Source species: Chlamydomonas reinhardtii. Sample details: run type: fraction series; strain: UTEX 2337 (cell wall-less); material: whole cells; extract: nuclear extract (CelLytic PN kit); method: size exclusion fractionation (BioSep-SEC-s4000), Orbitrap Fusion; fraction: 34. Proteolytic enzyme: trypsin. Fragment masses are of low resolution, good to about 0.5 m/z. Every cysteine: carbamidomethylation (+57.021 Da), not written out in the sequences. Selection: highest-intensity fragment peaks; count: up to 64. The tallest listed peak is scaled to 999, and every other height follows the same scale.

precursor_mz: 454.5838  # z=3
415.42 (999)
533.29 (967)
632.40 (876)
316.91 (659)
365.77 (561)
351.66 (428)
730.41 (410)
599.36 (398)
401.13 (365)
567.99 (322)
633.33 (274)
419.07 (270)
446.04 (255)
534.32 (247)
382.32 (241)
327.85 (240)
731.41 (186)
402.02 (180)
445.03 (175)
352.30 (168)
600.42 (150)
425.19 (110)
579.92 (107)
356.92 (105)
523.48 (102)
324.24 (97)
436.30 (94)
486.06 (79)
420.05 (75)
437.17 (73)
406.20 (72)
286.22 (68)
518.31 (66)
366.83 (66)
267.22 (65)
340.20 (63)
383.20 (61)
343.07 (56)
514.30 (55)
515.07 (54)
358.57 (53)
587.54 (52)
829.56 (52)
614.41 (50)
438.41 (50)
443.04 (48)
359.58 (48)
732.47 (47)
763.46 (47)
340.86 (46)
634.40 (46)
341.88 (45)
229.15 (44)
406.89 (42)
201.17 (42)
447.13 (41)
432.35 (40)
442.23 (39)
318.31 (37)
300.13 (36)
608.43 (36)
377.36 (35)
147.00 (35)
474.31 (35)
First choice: TRLDLMVSELGK
Match probability: 0.99
Calculated mass: 1360.7384 Da | Precursor mass error: -6.5 ppm | Share of listed intensity explained: 59% | Cleavages seen: 6 of 11 | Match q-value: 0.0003 | Order not fixed by the main ion series: T1-L5, S8-E9
Ion assignments: {"316.91": "y6²⁺", "356.92": "b6-H2O²⁺", "365.77": "b6²⁺", "382.32": "y7²⁺", "415.42": "b7²⁺", "523.48": "b9²⁺", "533.29": "y5", "534.32": "y5 13C", "579.92": "b10²⁺", "599.36": "b5", "600.42": "b5 13C", "608.43": "b11²⁺", "632.40": "y6", "633.33": "y6 13C", "730.41": "b6", "731.41": "b6 13C", "763.46": "y7", "829.56": "b7"}